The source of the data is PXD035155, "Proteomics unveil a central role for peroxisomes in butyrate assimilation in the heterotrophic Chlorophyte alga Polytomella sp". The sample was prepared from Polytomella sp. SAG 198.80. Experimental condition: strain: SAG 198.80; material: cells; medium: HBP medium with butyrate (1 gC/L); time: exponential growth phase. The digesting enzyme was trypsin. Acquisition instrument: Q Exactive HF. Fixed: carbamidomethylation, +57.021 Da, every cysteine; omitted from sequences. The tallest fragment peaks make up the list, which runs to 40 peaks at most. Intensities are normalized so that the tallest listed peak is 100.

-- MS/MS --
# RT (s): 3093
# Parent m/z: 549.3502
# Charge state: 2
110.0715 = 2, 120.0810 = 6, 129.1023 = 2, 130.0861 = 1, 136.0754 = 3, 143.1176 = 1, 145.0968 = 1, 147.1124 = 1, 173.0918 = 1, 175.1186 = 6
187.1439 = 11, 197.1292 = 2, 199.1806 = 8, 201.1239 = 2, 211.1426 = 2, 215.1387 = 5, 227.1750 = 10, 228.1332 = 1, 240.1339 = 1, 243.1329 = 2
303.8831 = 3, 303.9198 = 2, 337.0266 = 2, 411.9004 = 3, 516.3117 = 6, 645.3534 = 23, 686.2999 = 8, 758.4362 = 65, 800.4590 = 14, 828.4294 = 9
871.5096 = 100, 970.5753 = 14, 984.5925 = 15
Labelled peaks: 175.1186 (y1); 516.3117 (y4); 645.3534 (y5); 758.4362 (y6); 871.5096 (y7); 984.5925 (y8); 227.1750 (b2); 199.1806 (a2); 215.1387 (int LE-28); 243.1329 (int LE)
Candidates, best first:
* LLILEIVER	0.99
PTMs: none | Chemical formula: C51H92N12O14 | Precursor mass error: +0.2 ppm | Bonds covered: 6 of 8 | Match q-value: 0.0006 | Source protein: DNA-directed RNA polymerase I subunit RPA1 (PPAR00522_LOCUS10163, A0A7S0UZU6) | Position in protein: 158-166 | Observed mass: 1096.686 Da